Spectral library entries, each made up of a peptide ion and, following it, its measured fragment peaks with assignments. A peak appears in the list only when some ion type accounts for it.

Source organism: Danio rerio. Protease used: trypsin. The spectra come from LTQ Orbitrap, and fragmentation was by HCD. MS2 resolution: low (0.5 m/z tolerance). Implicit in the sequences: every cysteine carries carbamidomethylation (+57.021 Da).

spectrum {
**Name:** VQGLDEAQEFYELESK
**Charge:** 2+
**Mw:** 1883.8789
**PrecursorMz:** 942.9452
768.39 | 100 (y6);
285.25 | 91 (b3);
228.17 | 91 (b2);
605.42 | 77 (y5);
769.41 | 56 (y6 isotope);
893.57 | 46 (y15^2);
1172.64 | 42 (y9);
1372.56 | 42 (y11);
915.33 | 40 (y7);
1044.65 | 40 (y8);
1243.75 | 38 (y10);
1173.53 | 38 (y9 isotope);
476.24 | 37 (y4);
211.16 | 28 (b2-17);
1623.87 | 10 (a14)
}
Certainty: 99%

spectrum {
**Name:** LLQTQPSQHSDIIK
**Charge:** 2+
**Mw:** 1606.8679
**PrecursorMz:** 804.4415
1024.55 | 100 (y9);
1025.52 | 46 (y9 isotope);
1253.79 | 33 (y11);
1135.65 | 26 (y10-17);
355.26 | 19 (b3);
260.13 | 15 (y2);
373.34 | 13 (y3);
199.22 | 11 (a2);
147.17 | 10 (y1);
878.53 | 10 (b8-18);
1152.38 | 10 (y10);
227.10 | 10 (b2);
1007.48 | 9 (y9-17);
1236.55 | 9 (y11-17);
129.16 | 8 (y1-18);
1015.43 | 7 (b9-18);
1136.52 | 7 (y10-17 isotope);
1382.67 | 6 (y12 isotope);
1237.43 | 6 (y11-17 isotope);
1381.70 | 6 (y12);
1331.56 | 4 (b12-17);
1443.92 | 4 (b13-18)
}
Certainty: 99%

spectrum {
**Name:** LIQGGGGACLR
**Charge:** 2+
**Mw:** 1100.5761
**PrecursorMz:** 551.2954
747.35 | 100 (y8);
875.35 | 83 (y9);
199.13 | 58 (a2);
876.36 | 25 (y9 isotope);
690.28 | 23 (y7);
748.33 | 23 (y8 isotope);
227.17 | 22 (b2);
858.35 | 18 (y9-17);
448.23 | 18 (y3);
576.27 | 15 (y5);
288.37 | 14 (y2 or y5^2);
355.18 | 13 (b3);
438.38 | 11 (y9^2);
175.15 | 11 (y1);
633.21 | 11 (y6);
542.49 | 10 (precursor-18^2);
317.12 | 8 (y6^2);
691.30 | 8 (y7 isotope);
519.32 | 8 (y4);
859.31 | 7 (y9-17 isotope);
327.16 | 5 (a3);
857.46 | 4 (y9-18);
988.49 | 2 (y10);
989.42 | 2 (y10 isotope)
}
Certainty: 99%

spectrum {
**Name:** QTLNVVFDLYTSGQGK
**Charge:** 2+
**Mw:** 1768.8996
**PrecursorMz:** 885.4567
876.64 | 100 (precursor-18^2);
1214.58 | 90 (y11);
1115.49 | 69 (y10);
539.34 | 53 (b5-17);
1215.52 | 48 (y11 isotope);
577.15 | 38 (y6);
853.34 | 36 (y8);
968.42 | 36 (y9);
440.22 | 33 (b4-17);
212.08 | 32 (b2-18);
439.17 | 30 (b4-18);
740.35 | 29 (y7);
1116.58 | 25 (y10 isotope);
230.18 | 24 (b2);
538.27 | 24 (b5-18);
1313.74 | 23 (y12);
389.20 | 21 (y4);
969.52 | 18 (y9 isotope);
202.21 | 17 (a2);
1314.61 | 13 (y12 isotope);
147.10 | 13 (y1);
1427.77 | 13 (y13);
1428.69 | 11 (y13 isotope);
1605.62 | 4 (b15-18)
}
Certainty: 99%